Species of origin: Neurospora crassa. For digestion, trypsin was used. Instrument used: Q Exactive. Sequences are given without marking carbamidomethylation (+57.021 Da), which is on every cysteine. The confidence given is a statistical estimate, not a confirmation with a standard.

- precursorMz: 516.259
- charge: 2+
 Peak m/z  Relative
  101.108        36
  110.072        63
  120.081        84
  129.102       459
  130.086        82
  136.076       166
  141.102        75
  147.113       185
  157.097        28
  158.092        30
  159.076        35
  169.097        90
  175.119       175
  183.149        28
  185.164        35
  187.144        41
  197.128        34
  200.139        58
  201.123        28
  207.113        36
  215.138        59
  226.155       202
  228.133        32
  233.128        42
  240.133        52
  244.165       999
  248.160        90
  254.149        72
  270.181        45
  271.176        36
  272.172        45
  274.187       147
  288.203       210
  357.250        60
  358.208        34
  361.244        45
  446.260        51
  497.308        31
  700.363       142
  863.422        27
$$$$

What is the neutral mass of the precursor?
1030.503 Da, from (m/z − 1.00728) × 2.

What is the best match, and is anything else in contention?
APYPVDDVR [near certain]

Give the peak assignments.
[(175.119, "y1"), (274.187, "y2"), (700.363, "y6"), (863.422, "y7"), (169.097, "b2"), (158.092, "y1-NH3"), (141.102, "a2"), (136.076, "immonium Y")]

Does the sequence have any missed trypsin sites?
No missed cleavages.

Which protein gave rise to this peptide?
Fso1 (so, Q7SDK1), residues 121 to 129.